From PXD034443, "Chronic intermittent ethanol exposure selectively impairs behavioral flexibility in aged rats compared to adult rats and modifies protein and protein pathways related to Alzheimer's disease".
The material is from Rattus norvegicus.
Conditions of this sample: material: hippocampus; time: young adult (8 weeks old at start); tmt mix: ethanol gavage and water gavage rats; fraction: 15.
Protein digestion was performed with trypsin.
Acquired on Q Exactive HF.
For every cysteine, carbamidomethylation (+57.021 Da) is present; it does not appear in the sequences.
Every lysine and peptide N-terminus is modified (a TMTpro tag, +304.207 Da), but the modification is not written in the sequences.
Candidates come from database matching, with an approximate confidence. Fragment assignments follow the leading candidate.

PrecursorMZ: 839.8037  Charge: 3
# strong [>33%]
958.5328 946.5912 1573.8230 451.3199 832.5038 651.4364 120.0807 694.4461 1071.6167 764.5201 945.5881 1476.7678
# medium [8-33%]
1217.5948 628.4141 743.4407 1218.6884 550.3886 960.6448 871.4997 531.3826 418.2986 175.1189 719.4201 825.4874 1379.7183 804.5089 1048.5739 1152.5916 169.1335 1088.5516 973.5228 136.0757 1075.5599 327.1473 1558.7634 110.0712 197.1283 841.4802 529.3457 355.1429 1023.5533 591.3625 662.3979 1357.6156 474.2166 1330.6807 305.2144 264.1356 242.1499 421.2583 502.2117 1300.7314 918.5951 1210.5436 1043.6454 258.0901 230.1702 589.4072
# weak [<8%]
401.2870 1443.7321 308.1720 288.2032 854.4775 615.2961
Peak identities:
- 451.32: y1
- 550.39: y2
- 651.44: y3
- 764.52: y4
- 960.64: y6
- 418.30: b1
- 531.38: b2
- 694.45: b3
- 825.49: b4
- 1023.55: b6-64
- 1152.59: b7-64
- 1379.72: b9-64
- 136.08: Y immonium
- 305.21: intact tag
ID: ILYMM(ox)DEINNPVLTVK, moderate, 70% / ILYM(ox)MDEINNPVLTVK, very weak, 30%
The peaks do not settle the modification site.